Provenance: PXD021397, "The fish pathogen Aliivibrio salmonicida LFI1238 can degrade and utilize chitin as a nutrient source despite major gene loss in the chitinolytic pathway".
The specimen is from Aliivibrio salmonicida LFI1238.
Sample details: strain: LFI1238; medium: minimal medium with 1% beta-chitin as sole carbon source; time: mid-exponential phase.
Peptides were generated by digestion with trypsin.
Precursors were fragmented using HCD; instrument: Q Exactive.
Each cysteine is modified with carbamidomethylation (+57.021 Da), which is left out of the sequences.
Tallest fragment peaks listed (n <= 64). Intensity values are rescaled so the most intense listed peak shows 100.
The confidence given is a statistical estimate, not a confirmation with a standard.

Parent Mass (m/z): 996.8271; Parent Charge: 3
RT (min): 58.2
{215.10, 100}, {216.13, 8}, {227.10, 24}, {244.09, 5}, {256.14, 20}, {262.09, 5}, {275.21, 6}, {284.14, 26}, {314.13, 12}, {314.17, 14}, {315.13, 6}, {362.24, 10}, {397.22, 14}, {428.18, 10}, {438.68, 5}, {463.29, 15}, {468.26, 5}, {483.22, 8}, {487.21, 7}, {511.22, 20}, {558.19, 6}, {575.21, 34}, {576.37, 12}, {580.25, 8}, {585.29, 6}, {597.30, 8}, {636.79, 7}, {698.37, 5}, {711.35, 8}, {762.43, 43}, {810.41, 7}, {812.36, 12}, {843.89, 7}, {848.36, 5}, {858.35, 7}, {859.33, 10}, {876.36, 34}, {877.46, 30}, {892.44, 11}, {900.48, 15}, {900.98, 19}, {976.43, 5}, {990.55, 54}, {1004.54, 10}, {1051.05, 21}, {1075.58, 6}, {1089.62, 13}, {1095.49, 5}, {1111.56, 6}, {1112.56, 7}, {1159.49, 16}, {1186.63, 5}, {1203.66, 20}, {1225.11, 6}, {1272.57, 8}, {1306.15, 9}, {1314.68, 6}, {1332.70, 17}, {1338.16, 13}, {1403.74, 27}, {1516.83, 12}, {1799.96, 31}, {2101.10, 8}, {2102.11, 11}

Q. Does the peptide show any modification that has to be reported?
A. Yes. Reportable: oxidation on M8.

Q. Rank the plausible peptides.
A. DVVPESNM(ox)PGFPWLAENVLDGELTSKK
Match confidence: secure, 99%

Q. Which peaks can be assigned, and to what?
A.
y2: 275.21
y3: 362.24
y4: 463.29
y5: 576.37
y7: 762.43
y8: 877.46
y9: 990.55
y10: 1089.62
y11: 1203.66
y12: 1332.70
y13: 1403.74
y14: 1516.83
y16: 1799.96
y16++: 900.48
y19: 2101.10
y19++: 1051.05
y22++: 1225.11
y24++: 1338.16
y24+++: 892.44
b2: 215.10
b3: 314.17
y11-NH3: 1186.63
y12-H2O: 1314.68
y24-CH4SO++: 1306.15
int SK: 216.13
int PE: 227.10
int EN: 244.09
int PW-CO: 256.14
int NM(ox): 262.09
int PW: 284.14
int PES: 314.13
int AEN: 315.13
int PWL: 397.22
int PESN: 428.18
int PWLA: 468.26
int PESNM(ox): 575.21
int PGFPW: 585.29
int PWLAE: 597.30
int PGFPWL: 698.37
int PWLAEN: 711.35
y16++ 13C: 900.98
y19 13C: 2102.11